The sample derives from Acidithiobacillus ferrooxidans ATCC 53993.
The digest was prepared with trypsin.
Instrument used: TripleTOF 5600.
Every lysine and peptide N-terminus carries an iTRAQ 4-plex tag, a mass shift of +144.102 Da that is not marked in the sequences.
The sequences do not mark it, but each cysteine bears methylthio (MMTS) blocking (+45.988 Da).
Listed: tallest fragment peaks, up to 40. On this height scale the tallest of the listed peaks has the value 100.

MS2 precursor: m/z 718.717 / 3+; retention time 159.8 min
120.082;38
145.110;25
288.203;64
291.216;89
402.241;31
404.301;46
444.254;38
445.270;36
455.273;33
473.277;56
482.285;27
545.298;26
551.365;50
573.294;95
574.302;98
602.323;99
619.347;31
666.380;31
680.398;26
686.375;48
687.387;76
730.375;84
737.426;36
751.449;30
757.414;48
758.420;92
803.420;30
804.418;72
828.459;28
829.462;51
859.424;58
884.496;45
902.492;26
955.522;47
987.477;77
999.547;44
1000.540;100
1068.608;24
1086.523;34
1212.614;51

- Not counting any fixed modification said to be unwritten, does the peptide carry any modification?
  The answer is no.

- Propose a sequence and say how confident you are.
  LGSAEQEQVLAFADFLK
Estimated confidence: 99%

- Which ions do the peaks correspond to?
    602.323 b5
  291.216 y1
  730.375 b6
  987.477 b8
  859.424 b7
  473.277 b4
  551.365 y3
  955.522 y7
  404.301 y2
  884.496 y6
  120.082 imm(F)
  737.426 y5
  455.273 b4-H2O
  402.241 b3
  666.380 y4
  145.110 tag ion
  1068.608 y8

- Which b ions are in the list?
  b3, b4, b5, b6, b7 and b8.

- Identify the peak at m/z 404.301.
  mz=404.301; ion=y2; description=the last 2 residues (LK), charge 1+

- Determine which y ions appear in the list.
  y1, y2, y3, y4, y5, y6, y7 and y8.